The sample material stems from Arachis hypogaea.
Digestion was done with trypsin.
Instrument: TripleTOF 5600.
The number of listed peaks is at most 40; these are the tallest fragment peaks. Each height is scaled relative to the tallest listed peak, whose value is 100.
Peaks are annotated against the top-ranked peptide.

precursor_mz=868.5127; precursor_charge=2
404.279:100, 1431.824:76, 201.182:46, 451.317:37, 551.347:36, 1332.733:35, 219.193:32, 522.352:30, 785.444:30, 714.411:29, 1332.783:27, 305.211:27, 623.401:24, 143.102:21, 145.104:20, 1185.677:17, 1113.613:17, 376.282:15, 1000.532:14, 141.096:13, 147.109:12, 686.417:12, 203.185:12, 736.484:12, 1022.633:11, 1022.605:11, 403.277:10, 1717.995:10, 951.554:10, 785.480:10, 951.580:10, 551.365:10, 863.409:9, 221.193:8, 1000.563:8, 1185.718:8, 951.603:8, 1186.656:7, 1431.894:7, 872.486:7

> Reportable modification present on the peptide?
Yes, an iTRAQ 8-plex tag on the N-terminus and an iTRAQ 8-plex tag on K10.

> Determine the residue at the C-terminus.
K (lysine).

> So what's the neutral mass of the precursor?
(m/z − 1.00728) × 2 = 1735.011 Da.

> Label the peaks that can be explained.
{"y1": 451.317, "y2": 522.352, "y3": 623.401, "y4": 736.484, "y6": 951.580, "y7": 1022.605, "y8": 1185.677, "y9": 1332.733, "b1": 404.279, "b2": 551.347, "b3": 714.411, "b4": 785.444, "b5": 872.486, "b6": 1000.532, "b7": 1113.613, "a1": 376.282, "a3": 686.417, "whole tag": 305.211}

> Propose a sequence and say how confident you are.
1) (itraq8)-VFYASQLTAK(itraq8) (secure)

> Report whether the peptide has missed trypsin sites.
None.

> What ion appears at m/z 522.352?
m/z 522.352 is assigned as y2, that is, the last 2 residues (AK), charge 1+.

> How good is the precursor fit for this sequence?
By calculation the m/z is 868.5138, which means an error of -1.2 ppm.